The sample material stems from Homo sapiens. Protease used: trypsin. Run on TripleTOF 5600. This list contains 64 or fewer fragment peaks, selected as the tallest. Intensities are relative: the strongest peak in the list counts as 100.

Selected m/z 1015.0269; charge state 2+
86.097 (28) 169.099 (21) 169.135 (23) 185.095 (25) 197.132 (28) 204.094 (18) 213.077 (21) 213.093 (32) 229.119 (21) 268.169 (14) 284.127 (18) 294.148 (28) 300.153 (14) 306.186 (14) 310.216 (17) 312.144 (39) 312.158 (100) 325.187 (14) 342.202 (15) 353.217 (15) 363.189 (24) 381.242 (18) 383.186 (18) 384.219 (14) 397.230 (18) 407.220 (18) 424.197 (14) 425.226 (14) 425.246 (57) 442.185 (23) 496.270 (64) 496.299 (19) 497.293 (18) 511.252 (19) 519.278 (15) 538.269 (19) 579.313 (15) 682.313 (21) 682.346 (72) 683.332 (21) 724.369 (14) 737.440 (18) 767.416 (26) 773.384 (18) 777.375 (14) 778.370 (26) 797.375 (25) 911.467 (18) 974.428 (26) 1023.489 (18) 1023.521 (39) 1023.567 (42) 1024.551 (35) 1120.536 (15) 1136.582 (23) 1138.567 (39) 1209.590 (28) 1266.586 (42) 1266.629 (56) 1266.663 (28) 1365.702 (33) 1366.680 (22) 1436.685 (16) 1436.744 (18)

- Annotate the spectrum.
  - immonium L/I, 86.097
- int(AP), 169.099
- int(PV-CO), 169.135
- a2, 185.095
- int(PV), 197.132
- b2, 213.093
- int(DL), 229.119
- int(PAV), 268.169
- b3-H2O, 294.148
- int(PVL), 310.216
- b3, 312.158
- b4, 425.246
- b5, 496.270
- y4, 519.278
- y5, 682.346
- y12^2+, 683.332
- y6, 797.375
- y8, 1023.521
- y9-H2O, 1120.536
- y9, 1138.567
- y10, 1209.590
- y11, 1266.629
- y12, 1365.702
- y13, 1436.744

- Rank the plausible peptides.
  DPVLAPAVGADLLDYC[+57.0215]LAR, probability 99%